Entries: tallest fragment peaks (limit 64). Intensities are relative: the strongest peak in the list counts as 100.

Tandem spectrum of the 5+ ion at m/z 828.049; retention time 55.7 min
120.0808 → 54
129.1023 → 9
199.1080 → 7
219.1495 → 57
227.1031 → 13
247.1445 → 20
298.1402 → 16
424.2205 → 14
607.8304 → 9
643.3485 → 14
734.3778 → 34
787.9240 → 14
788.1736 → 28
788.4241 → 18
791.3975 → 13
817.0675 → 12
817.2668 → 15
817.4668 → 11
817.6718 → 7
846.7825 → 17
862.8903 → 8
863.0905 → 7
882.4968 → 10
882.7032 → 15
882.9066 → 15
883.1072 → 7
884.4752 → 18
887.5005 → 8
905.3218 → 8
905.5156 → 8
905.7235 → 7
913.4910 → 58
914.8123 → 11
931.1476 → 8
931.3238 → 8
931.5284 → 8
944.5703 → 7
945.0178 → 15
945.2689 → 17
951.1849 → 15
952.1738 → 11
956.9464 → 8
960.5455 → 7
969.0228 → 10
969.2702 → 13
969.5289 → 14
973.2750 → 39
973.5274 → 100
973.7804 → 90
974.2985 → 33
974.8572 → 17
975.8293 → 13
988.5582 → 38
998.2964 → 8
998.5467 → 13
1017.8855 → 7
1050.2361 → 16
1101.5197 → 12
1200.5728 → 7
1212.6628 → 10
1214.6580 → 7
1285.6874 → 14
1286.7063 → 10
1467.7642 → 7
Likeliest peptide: FVNGLRVTTPEAISIVERTLSGTINPGLVQMFRDYGGK (good, 90%)
PTMs: none | Formula: C184H299N51O55S | Monoisotopic mass: 4135.1888 Da | Backbone bonds with an ion: 14 of 37 | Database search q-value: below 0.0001 | Observed mass: 4135.209 Da
Matched peaks: 120.08: immonium F | 129.10: y1-H2O | 199.11: int TP | 219.15: a2 | 227.10: int PE | 247.14: b2 | 298.14: int PEA | 424.22: y4 | 607.83: b11²⁺ | 643.35: b12²⁺ | 734.38: y13²⁺ | 791.40: y14²⁺ | 846.78: y23³⁺ | 884.48: y24³⁺ | 887.50: b8 | 913.49: y25³⁺ | 951.18: y26³⁺ | 974.86: y27³⁺ | 988.56: b9 | 1017.89: y28³⁺ | 1050.24: y29³⁺ | 1101.52: y9 | 1200.57: y10 | 1212.66: b23-H2O²⁺ | 1214.66: b11 | 1285.69: b12 | 1467.76: y13

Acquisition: Origin (species): Akkermansia muciniphila ATCC BAA-835. Conditions of this sample: strain: MucT (ATCC BAA-835); material: cells; medium: basal medium; treatment: vehicle control; time: 21 h. The protease used was trypsin. Instrument: Orbitrap Exploris 480; fragmentation: HCD.